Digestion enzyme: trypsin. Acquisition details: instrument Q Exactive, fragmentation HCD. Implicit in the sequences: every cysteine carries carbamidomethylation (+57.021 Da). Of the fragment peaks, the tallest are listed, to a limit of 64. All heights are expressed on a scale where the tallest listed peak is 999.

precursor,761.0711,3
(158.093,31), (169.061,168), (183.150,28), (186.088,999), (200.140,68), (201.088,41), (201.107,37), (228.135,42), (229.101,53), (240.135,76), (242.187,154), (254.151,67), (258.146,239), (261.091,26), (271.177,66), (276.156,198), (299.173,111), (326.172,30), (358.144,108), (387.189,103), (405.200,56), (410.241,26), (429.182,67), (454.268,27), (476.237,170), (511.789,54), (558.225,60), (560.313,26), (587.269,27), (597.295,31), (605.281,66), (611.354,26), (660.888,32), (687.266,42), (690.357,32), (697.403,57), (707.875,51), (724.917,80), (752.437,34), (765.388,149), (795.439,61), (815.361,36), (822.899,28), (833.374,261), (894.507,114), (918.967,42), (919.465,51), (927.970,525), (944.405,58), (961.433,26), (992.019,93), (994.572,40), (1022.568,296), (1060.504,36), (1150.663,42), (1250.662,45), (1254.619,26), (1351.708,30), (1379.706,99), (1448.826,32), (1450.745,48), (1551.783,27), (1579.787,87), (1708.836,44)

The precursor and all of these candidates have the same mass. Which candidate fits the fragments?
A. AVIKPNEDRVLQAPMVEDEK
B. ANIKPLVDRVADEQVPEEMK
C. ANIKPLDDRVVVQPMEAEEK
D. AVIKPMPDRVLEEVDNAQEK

C

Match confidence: near certain, 99%
Labelled peaks: 276.16 is y2, 405.20 is y3, 476.24 is y4, 605.28 is y5, 833.37 is y7, 961.43 is y8, 1060.50 is y9, 707.88 is y12 2+, 765.39 is y13 2+, 822.90 is y14 2+, 927.97 is y16 2+, 992.02 is y17 2+, 186.09 is b2, 299.17 is b3, 752.44 is b7, 611.35 is b11 2+, 660.89 is b12 2+, 1448.83 is b13, 724.92 is b13 2+, 258.15 is y2-H2O, 387.19 is y3-H2O, 587.27 is y5-H2O, 815.36 is y7-H2O, 944.41 is y8-NH3, 918.97 is y16-H2O 2+, 919.47 is y16-NH3 2+, 169.06 is b2-NH3, 410.24 is b4-NH3, 254.15 is b5-NH3 2+, 158.09 is a2, 271.18 is a3, 200.14 is int(NI-CO), 201.09 is int(EA), 201.11 is int(PM-CO), 228.14 is int(NI), 229.10 is int(PM), 242.19 is int(IK), 261.09 is int(ME), 326.17 is int(PLD), 358.14 is int(PME), 429.18 is int(PMEA), 454.27 is int(KPLD), 558.23 is int(PMEAE), 687.27 is int(PMEAEE)